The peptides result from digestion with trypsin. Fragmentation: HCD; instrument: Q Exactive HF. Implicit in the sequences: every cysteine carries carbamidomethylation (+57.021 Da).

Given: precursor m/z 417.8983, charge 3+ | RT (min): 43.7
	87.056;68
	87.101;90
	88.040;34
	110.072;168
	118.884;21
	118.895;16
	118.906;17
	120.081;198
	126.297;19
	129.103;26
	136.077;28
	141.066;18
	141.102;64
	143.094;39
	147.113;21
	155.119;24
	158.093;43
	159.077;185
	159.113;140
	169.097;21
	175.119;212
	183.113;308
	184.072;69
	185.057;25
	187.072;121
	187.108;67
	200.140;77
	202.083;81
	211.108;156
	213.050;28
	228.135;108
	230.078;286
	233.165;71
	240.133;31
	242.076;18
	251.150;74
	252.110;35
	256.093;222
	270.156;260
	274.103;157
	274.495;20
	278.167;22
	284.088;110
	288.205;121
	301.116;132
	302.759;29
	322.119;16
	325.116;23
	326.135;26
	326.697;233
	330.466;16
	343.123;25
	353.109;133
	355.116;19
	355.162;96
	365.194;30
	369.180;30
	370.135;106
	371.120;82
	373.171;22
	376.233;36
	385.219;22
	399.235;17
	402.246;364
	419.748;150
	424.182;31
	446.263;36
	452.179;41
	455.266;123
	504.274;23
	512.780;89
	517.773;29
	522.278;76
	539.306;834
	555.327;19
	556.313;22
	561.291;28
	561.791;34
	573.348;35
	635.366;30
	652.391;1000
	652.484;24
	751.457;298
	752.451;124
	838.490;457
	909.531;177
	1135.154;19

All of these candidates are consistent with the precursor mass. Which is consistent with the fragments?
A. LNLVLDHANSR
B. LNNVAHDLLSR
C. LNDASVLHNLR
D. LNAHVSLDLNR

Answer: C, LNDASVLHNLR. A count of matched b and y ions gives 3 for A, 3 for B, 15 for C and 4 for D.

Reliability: confident
Fragment annotation: y5+ at 652.391, y4+ at 539.306, y7+ at 838.490, y3+ at 402.246, y6+ at 751.457, internal ND at 230.078, y4++ at 270.156, y5++ at 326.697, internal DAS-H2O at 256.093, y1+ at 175.119, internal AS at 159.077, y8+ at 909.531, immonium H at 110.072, internal DAS at 274.103, b2-NH3+ at 211.108, y7++ at 419.748, internal SV-CO at 159.113, internal NDA at 301.116, y8++ at 455.266, y2+ at 288.205, internal DA at 187.072, b2+ at 228.135, y9++ at 512.780, internal ND-CO at 202.083, a2+ at 200.140, y4-NH3+ at 522.278, internal LH at 251.150, immonium N at 87.056, internal SV at 187.108, y1-NH3+ at 158.093, y6++ at 376.233, y8-H2O++ at 446.263, internal HN at 252.110, immonium D at 88.040, y10-NH3++ isotope at 561.791, y5-NH3+ at 635.366, internal LHN at 365.194, y10-NH3++ at 561.291, b3-NH3+ at 326.135, y9-NH3++ at 504.274, internal DASV at 373.171, y3-NH3+ at 385.219, internal SV-H2O at 169.097, internal AS-H2O at 141.066